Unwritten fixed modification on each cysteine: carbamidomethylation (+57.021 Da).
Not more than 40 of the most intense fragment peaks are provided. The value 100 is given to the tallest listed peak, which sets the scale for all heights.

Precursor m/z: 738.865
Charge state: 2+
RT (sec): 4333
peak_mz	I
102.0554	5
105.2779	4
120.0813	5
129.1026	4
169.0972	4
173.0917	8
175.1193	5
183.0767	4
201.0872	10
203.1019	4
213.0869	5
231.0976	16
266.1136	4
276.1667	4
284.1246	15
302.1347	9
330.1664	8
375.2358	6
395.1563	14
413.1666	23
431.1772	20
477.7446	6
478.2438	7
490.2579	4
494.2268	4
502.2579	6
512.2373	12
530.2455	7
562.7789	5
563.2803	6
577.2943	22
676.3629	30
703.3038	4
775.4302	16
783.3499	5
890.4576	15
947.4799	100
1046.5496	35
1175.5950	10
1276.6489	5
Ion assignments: {"175.1193": "y1", "276.1667": "y2", "375.2358": "y3", "490.2579": "y4", "577.2943": "y5", "676.3629": "y6", "775.4302": "y7", "890.4576": "y8", "947.4799": "y9", "1046.5496": "y10", "1175.5950": "y11", "1276.6489": "y12", "201.0872": "b2", "302.1347": "b3", "431.1772": "b4", "530.2455": "b5", "183.0767": "b2-18", "284.1246": "b3-18", "413.1666": "b4-18", "512.2373": "b5-18", "783.3499": "b8-18", "102.0554": "a1", "173.0917": "a2", "203.1019": "internal-TE-28", "213.0869": "internal-TE-18", "231.0976": "internal-TE", "330.1664": "internal-TEV"}
Peptide call: EATEVGDVVSDVTR
Confidence in the match: very strong
Not ruled out: none found
Calculated mass: 1475.7104 Da
Bond coverage: 12 of 13
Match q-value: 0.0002
Protein: Acyl carrier protein (WBGene00091851, A0A2A6BXU7)
Protein positions: 3926-3939
Species: Pristionchus pacificus
Observed mass: 1475.715 Da
Order taken from the database: E1-A2

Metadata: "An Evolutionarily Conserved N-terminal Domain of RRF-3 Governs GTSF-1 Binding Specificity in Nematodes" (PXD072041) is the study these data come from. The study's record names Caenorhabditis briggsae and Pristionchus pacificus. The sample was digested using trypsin. Instrument: Q Exactive Plus; fragmentation: HCD.